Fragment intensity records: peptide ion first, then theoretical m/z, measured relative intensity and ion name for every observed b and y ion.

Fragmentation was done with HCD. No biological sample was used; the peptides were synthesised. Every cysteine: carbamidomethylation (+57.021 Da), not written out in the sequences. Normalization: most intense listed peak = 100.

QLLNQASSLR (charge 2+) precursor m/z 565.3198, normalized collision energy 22
175.119 | 23 <y1>
242.150 | 68 <b2>
288.203 | 10 <y2>
355.234 | 29 <b3>
375.235 | 30 <y3>
388.206 | 34 <y7++>
444.749 | 31 <y8++>
462.267 | 69 <y4>
469.277 | 17 <b4>
501.291 | 5 <y9++>
533.304 | 100 <y5>
597.336 | 7 <b5>
661.363 | 47 <y6>
668.373 | 6 <b6>
755.405 | 4 <b7>
775.406 | 84 <y7>
888.490 | 91 <y8>
955.521 | 4 <b9>
1001.574 | 7 <y9>

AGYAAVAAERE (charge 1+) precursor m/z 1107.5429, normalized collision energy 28
292.129 | 13 <b3>
304.162 | 100 <y2>
363.166 | 26 <b4>
433.204 | 7 <y3>
434.203 | 75 <b5>
504.241 | 14 <y4>
533.272 | 60 <b6>
575.278 | 18 <y5>
604.309 | 48 <b7>
674.347 | 12 <y6>
675.346 | 28 <b8>
745.384 | 11 <y7>
804.389 | 26 <b9>
816.421 | 10 <y8>
960.490 | 76 <b10>
979.484 | 7 <y9>

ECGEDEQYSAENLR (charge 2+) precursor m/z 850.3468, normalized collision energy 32
175.119 | 16 <y1>
288.203 | 10 <y2>
290.081 | 20 <b2>
347.102 | 13 <b3>
402.246 | 26 <y3>
476.145 | 4 <b4>
531.289 | 25 <y4>
591.172 | 5 <b5>
602.326 | 34 <y5>
689.358 | 100 <y6>
720.214 | 3 <b6>
848.273 | 2 <b7>
852.421 | 92 <y7>
980.480 | 50 <y8>
1011.336 | 1 <b8>
1109.522 | 34 <y9>
1224.549 | 42 <y10>
1353.592 | 8 <y11>
1410.613 | 39 <y12>

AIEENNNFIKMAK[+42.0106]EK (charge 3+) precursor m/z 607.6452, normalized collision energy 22
185.128 | 12 <b2>
314.171 | 2 <b3>
632.840 | 2 <y10++>
689.861 | 6 <y11++>
754.382 | 18 <y12++>
818.904 | 100 <y13++>

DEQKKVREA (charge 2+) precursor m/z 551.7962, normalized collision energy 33
245.077 | 33 <b2>
365.732 | 10 <y6++>
373.135 | 19 <b3>
375.199 | 29 <y3>
429.761 | 41 <y7++>
442.751 | 18 <b7++>
474.267 | 54 <y4>
494.283 | 66 <y8++>
501.230 | 5 <b4>
507.272 | 23 <b8++>
602.362 | 100 <y5>
629.325 | 10 <b5>
728.394 | 10 <b6>
730.457 | 57 <y6>
858.516 | 18 <y7>

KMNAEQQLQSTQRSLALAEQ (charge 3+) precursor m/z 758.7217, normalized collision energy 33
147.076 | 100 <y1>
276.119 | 7 <y2>
347.156 | 5 <y3>
351.666 | 1 <b6++>
374.186 | 1 <b3>
415.695 | 2 <b7++>
445.223 | 2 <b4>
460.240 | 3 <y4>
536.266 | 2 <b9++>
574.265 | 4 <b5>
579.782 | 2 <b10++>
702.324 | 5 <b6>
772.386 | 4 <b13++>
815.902 | 5 <b14++>
830.383 | 6 <b7>
872.444 | 12 <b15++>
907.963 | 21 <b16++>
943.467 | 6 <b8>
950.990 | 6 <y17++>
964.505 | 14 <b17++>
1000.023 | 6 <b18++>
1015.553 | 2 <y9>
1064.544 | 6 <b19++>
1071.525 | 3 <b9>
1158.557 | 3 <b10>
1203.633 | 3 <y11>

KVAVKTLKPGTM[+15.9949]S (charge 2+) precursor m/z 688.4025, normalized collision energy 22
228.171 | 8 <b2>
253.085 | 8 <y2>
299.208 | 8 <b3>
398.276 | 40 <b4>
508.207 | 100 <y5>
526.371 | 48 <b5>
574.821 | 60 <y11++>
624.355 | 72 <y12++>
627.419 | 16 <b6>
635.881 | 36 <b12++>
636.302 | 20 <y6>
740.503 | 32 <b7>
749.386 | 20 <y7>
850.434 | 60 <y8>
868.598 | 68 <b8>
978.529 | 48 <y9>
1077.597 | 12 <y10>
1148.634 | 20 <y11>

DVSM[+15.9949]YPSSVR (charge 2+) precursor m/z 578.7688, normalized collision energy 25
175.119 | 4 <y1>
215.103 | 19 <b2>
274.187 | 2 <y2>
302.135 | 7 <b3>
354.687 | 2 <y6++>
361.219 | 2 <y3>
428.205 | 6 <y7++>
448.251 | 5 <y4>
449.170 | 11 <b4>
471.721 | 66 <y8++>
521.255 | 2 <y9++>
545.304 | 100 <y5>
612.233 | 8 <b5>
708.367 | 61 <y6>
855.403 | 14 <y7>
942.435 | 46 <y8>

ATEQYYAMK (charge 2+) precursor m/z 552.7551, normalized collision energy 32
147.113 | 51 <y1>
173.092 | 64 <b2>
278.153 | 53 <y2>
302.135 | 3 <b3>
338.162 | 2 <y5++>
349.190 | 81 <y3>
402.191 | 3 <y6++>
430.193 | 6 <b4>
466.713 | 1 <y7++>
512.254 | 76 <y4>
517.237 | 5 <y8++>
593.257 | 4 <b5>
675.317 | 96 <y5>
756.320 | 2 <b6>
803.376 | 82 <y6>
827.357 | 1 <b7>
932.418 | 100 <y7>
1033.466 | 12 <y8>